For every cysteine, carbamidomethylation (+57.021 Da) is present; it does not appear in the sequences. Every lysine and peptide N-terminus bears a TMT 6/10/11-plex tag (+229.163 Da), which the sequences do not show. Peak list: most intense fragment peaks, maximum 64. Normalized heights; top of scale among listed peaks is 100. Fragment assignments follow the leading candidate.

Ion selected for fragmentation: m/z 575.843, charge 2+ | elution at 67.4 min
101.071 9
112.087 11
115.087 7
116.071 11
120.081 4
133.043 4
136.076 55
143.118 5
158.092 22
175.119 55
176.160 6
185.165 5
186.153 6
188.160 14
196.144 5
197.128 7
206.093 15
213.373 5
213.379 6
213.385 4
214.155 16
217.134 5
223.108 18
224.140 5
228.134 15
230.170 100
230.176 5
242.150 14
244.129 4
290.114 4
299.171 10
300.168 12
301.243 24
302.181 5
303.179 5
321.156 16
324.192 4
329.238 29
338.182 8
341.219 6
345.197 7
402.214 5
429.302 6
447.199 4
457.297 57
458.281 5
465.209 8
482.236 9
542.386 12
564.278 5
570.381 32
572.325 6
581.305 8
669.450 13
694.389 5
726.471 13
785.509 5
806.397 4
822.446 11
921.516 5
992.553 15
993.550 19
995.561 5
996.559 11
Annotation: 230.170 tag ion; 457.297 b2; 175.119 y1; 136.076 Imm-Y; 570.381 b3; 329.238 b1; 301.243 a1; 158.092 y1-17; 214.155 internal QI-28; 321.156 y2-17; 242.150 internal QI; 726.471 b5; 669.450 b4; 542.386 a3; 112.087 Imm-R-17; 822.446 y7; 482.236 y4; 101.071 Imm-Q; 338.182 y2; 465.209 y4-17; 581.305 y5; 341.219 internal QIV; 429.302 a2; 694.389 y6; 564.278 y5-17; 244.129 internal VGS
Likeliest peptide: VQIVGSYR [99%]
Chemical formula: C49[13C]4H88N13[15N]O14; Calculated mass: 1149.6709 Da; Explained intensity: 66%; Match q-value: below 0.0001; Observed mass: 1149.671 Da; Stretches of unproven order: none

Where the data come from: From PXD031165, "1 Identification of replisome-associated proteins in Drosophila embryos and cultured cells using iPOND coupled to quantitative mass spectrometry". The sample was sourced from Drosophila melanogaster. The peptides come from proteins digested with trypsin. Fragmentation by HCD.